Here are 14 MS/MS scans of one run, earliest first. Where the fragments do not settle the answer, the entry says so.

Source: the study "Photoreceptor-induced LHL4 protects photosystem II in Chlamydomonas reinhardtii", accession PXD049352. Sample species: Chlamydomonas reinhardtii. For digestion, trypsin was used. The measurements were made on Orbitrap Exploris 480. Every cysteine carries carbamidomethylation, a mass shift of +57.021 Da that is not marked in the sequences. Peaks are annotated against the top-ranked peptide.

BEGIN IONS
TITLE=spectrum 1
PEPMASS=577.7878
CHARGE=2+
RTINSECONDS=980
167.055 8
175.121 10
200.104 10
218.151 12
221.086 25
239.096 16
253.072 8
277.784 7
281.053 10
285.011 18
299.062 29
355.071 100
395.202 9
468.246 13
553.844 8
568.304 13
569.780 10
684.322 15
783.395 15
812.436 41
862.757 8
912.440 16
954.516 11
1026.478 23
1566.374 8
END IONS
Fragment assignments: y2+ (218.151), y4+ (468.246), y6+ (684.322), y7+ (783.395), y8+ (912.440), y9+ (1026.478)
ID: KNEVSESYAK (near certain)

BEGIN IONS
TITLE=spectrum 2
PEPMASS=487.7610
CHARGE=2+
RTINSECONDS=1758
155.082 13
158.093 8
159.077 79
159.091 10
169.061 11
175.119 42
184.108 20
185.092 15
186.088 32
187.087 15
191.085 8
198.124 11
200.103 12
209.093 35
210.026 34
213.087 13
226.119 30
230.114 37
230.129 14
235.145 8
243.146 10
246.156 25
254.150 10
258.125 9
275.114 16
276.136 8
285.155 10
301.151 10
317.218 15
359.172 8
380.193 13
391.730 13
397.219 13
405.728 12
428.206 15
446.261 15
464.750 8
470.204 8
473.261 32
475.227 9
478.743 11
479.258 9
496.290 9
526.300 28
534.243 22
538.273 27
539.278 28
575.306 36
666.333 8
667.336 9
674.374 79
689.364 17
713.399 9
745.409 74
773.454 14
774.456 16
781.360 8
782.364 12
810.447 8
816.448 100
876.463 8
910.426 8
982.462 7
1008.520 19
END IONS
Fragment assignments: b2+ (159.077), b3+ (230.114), b4+ (301.151), y3+ (317.218), y4+ (446.261), y5+ (575.306), y6+ (674.374), y7+ (745.409), y8+ (816.448)
ID: SAAAVEEGLK (near certain)

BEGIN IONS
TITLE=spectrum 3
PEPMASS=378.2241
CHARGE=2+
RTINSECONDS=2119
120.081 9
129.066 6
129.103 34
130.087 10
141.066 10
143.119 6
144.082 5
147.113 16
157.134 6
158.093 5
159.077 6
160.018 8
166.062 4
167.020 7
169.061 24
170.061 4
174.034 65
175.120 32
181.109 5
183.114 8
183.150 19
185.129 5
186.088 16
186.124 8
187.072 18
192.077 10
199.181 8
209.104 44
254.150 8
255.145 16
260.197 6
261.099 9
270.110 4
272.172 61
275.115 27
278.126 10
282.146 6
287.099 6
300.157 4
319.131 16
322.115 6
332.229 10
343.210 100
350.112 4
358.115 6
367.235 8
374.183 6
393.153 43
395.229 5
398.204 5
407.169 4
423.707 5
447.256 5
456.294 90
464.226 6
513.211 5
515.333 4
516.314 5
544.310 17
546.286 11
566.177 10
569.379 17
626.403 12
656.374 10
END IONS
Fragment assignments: LA-CO internal (157.134), y1-NH3+ (158.093), a2+ (159.077), b2-H2O+ (169.061), y1+ (175.120), LA internal (185.129), b2+ (187.072), y2-NH3+ (255.145), y2+ (272.172), b3-H2O+ (282.146), b3+ (300.157), y3+ (343.210), b4-H2O+ (395.229), y4+ (456.294), y5+ (569.379), y6+ (626.403)
ID: EGLLAPR (near certain)

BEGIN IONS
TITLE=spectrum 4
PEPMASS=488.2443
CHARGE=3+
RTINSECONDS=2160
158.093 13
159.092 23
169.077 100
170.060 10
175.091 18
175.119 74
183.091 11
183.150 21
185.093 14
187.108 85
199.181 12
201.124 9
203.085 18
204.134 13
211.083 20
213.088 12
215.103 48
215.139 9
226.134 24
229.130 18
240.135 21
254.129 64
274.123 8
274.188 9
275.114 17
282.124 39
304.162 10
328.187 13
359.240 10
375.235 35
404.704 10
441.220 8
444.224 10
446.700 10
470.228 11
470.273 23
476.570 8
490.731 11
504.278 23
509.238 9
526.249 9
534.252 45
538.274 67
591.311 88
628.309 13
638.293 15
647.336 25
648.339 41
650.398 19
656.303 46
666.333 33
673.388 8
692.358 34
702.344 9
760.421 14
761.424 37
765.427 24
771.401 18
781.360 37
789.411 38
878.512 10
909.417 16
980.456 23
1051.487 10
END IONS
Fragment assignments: y1-NH3+ (158.093), immonium W (159.092), y1+ (175.119), b2-H2O+ (213.088), y2+ (274.188), y3+ (375.235), EKW internal (444.224), b4-H2O+ (470.228), y4+ (504.278), y5+ (591.311), b5-H2O+ (656.303), y6+ (692.358), y7-H2O+ (771.401), y7+ (789.411)
ID: ETEKWPTSETVR (near certain)

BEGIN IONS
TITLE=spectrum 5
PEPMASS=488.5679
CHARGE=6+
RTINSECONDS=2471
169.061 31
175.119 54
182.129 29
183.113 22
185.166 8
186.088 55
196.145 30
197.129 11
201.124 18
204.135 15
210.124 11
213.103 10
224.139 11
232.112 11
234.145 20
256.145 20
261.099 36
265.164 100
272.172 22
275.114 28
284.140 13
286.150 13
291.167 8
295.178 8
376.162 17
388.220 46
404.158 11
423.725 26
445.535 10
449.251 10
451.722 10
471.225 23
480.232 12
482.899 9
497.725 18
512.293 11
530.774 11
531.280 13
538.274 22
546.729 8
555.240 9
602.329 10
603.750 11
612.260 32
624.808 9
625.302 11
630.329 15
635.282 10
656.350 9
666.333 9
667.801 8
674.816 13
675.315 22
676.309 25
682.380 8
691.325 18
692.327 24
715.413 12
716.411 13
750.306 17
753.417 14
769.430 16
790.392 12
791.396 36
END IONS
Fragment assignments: none made
ID: none found

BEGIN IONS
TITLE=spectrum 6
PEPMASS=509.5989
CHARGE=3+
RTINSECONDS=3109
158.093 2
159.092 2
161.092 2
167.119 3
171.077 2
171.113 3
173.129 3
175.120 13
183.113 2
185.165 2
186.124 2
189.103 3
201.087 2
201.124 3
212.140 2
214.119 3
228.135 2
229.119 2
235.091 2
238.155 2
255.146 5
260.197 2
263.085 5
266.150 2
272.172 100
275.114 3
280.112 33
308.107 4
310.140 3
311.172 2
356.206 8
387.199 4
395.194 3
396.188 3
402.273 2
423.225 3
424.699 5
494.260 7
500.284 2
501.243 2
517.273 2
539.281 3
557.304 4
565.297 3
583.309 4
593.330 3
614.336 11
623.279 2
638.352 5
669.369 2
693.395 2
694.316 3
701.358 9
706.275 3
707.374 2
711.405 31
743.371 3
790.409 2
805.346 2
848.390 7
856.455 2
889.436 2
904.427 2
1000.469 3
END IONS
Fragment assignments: y1-NH3+ (158.093), y1+ (175.120), b3-H2O++ (189.103), y2-NH3+ (255.146), y2+ (272.172), y4+ (500.284)
ID: HTRPRTDYDIPR (long shot)

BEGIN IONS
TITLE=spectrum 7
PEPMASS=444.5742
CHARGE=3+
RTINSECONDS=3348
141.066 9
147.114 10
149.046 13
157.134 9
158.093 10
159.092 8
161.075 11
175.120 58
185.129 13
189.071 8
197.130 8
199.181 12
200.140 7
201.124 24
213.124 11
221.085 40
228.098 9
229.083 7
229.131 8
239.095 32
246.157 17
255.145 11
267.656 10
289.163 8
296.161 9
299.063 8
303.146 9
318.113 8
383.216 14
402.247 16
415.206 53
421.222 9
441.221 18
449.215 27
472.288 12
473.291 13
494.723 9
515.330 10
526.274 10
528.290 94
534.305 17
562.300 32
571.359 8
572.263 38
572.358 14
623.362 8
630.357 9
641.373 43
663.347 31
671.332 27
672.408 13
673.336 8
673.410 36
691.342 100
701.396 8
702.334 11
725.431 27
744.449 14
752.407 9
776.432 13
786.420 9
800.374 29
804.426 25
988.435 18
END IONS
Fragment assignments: y1-NH3+ (158.093), y1+ (175.120), y2-NH3+ (229.131), y2+ (246.157), y5+ (528.290), y6+ (641.373), a8+ (663.347), b8-H2O+ (673.336), b8+ (691.342), a9+ (776.432), b9-H2O+ (786.420), b9+ (804.426)
ID: GPAPSPSPIPANAR (toss-up)

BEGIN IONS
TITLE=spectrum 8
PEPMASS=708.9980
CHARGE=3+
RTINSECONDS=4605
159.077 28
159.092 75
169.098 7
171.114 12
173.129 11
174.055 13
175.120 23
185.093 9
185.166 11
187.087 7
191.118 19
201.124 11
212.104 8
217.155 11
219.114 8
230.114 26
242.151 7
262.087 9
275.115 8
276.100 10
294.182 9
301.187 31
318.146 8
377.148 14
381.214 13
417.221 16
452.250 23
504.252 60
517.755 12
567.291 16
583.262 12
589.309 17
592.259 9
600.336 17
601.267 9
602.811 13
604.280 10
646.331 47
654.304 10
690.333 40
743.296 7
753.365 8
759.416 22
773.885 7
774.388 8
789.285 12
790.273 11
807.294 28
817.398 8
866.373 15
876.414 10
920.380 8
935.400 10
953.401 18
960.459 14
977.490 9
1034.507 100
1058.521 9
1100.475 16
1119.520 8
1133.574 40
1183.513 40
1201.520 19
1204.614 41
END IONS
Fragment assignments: none made
ID: not identified

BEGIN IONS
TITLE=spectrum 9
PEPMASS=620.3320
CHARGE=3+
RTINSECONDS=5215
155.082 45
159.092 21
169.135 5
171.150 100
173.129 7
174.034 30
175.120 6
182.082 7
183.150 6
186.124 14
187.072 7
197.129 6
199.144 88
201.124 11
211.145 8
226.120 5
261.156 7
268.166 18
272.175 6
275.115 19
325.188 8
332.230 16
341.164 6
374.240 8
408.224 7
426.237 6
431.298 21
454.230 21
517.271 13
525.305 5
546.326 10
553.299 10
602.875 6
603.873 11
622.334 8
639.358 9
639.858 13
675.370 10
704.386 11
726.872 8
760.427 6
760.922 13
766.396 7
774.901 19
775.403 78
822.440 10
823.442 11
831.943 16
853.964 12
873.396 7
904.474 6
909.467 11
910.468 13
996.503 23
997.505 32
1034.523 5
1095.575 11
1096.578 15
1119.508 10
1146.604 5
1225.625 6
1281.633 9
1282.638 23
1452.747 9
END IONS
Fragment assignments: none made
ID: not identified

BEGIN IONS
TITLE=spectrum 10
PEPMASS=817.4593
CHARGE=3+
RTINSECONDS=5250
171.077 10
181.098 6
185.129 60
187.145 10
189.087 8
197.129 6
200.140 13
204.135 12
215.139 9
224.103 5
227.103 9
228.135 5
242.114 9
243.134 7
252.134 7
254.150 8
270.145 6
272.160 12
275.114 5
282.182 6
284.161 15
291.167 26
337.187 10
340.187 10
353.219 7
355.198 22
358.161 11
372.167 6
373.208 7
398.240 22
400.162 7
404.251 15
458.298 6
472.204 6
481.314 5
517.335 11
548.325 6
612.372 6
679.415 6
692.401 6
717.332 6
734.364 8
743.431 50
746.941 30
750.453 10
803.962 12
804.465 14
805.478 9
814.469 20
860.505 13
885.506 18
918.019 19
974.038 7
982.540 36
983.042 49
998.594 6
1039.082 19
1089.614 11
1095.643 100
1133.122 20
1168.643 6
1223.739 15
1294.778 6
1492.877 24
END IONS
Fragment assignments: none made
ID: unidentified
Several fragments fit a peptide of similar m/z: LASTLEDLNPTAKPLAAPELLSGK (3+, m/z 817.12): b2+ (185.129), y2+ (204.135), b3+ (272.160), y3+ (291.167), b4+ (373.208), y4+ (404.251), y5+ (517.335), y7+ (743.431), y8+ (814.469), y9+ (885.506), y10+ (998.594), y11+ (1095.643), y12+ (1223.739), y13+ (1294.778), y15+ (1492.877)

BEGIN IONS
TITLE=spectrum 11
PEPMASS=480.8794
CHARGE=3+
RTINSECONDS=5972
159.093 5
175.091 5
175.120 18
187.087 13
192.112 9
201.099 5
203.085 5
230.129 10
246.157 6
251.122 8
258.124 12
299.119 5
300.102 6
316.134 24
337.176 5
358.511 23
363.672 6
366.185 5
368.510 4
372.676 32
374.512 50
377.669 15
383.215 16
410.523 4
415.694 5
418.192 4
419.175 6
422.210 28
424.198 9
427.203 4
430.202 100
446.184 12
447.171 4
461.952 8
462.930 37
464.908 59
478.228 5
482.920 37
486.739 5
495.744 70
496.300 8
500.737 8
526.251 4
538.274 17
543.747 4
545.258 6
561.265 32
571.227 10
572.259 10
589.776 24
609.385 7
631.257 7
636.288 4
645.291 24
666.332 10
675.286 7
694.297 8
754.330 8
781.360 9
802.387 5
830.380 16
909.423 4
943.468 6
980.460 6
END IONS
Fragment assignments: none made
ID: unassigned
Several fragments fit a peptide of similar m/z: AWMAAQDQPHER (3+, m/z 480.55): y1+ (175.120), b2+ (258.124), y4+ (538.274), y5+ (666.332), y6+ (781.360), y7+ (909.423), y8+ (980.460)

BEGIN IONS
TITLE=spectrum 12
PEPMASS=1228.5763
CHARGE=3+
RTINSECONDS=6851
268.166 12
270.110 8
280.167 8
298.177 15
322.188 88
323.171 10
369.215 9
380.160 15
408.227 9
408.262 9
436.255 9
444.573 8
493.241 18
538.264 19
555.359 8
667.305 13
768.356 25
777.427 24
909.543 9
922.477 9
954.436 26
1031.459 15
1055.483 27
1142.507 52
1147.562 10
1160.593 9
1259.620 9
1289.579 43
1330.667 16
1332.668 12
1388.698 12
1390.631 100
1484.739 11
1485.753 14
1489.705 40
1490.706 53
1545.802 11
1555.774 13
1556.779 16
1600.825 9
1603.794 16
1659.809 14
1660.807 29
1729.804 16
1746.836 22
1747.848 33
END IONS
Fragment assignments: none made
ID: unidentified

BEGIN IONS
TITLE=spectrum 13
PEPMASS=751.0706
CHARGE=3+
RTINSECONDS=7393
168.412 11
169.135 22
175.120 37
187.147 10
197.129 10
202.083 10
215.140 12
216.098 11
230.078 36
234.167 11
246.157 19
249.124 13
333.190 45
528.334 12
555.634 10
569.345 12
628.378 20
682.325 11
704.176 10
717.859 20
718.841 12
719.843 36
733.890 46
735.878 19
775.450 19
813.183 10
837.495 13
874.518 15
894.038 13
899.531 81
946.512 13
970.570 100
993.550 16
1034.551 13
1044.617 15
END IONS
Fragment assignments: none made
ID: unknown

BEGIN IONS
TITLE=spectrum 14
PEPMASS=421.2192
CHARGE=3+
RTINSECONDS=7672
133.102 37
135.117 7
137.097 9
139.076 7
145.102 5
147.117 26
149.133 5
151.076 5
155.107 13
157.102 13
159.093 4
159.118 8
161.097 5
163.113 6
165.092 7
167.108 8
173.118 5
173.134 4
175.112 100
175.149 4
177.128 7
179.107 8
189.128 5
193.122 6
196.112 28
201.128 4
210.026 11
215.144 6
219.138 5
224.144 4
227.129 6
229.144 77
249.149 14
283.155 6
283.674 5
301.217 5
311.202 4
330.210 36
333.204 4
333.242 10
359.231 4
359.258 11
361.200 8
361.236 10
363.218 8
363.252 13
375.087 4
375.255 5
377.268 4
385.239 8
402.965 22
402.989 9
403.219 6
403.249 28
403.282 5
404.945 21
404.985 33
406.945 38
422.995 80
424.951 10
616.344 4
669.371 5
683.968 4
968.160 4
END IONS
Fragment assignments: none made
ID: not identified